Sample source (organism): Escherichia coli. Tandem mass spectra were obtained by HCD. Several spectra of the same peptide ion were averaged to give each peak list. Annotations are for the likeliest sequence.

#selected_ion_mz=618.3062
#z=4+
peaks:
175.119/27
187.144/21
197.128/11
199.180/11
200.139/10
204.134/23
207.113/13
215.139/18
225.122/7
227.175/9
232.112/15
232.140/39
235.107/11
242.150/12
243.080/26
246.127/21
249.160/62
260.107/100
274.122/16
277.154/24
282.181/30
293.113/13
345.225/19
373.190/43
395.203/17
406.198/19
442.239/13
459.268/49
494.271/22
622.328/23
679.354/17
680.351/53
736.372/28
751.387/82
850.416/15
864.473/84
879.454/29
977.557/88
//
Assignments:
175.119: y1 +R
232.140: y2 +G
345.225: y3 +I
459.268: y4 +N
622.328: y5 +Y
679.354: y6 +G
736.372: y7 +G
850.416: y8 +N
277.154: b2 +LY
406.198: b3 +E
442.239: y4-NH3
249.160: a2
Candidates, best first:
1. LYELC[+57.0215]EIAREELTNGGYNIGR: secure
Mods: carbamidomethylation on C5
Molecular formula: C106H168N30O36S
Monoisotopic mass: 2469.1958 Da
Matched intensity: 30%
Bond coverage: 10 of 20
Taxon: Escherichia coli